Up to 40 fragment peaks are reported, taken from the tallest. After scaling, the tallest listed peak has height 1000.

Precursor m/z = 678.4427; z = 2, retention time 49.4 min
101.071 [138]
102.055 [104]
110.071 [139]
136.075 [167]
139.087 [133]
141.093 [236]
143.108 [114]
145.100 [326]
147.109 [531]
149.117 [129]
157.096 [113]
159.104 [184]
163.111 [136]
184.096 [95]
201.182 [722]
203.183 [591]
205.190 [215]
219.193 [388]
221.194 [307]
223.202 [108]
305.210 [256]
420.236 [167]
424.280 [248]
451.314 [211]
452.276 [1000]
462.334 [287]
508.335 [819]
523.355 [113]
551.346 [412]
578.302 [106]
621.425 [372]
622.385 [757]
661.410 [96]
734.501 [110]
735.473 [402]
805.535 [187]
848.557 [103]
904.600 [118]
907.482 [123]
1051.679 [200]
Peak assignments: 451.314: y1, 508.335: y2, 621.425: y3, 734.501: y4, 805.535: y5, 904.600: y6, 452.276: b1, 551.346: b2, 622.385: b3, 735.473: b4, 848.557: b5, 424.280: a1, 523.355: a2, 305.210: tag ion
Best match: [iTRAQ8plex]-FVAIIGK[iTRAQ8plex]
Chance of being right: 99%
PTMs: an iTRAQ 8-plex tag on the N-terminus and an iTRAQ 8-plex tag on K7 | Monoisotopic mass: 1354.8798 Da | Precursor mass error: -6.6 ppm | Backbone bonds with an ion: 6 of 6 | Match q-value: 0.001 | Precursor neutral mass: 1354.871 Da | Order not shown by the fragments: none

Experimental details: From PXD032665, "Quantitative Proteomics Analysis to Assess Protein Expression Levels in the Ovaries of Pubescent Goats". Sample source (organism): Capra hircus. The sample: strain: Anhui white goat; material: ovary; itraq mix: prepubertal and pubertal ovaries. The proteins were cleaved with trypsin. Measured on Q Exactive HF.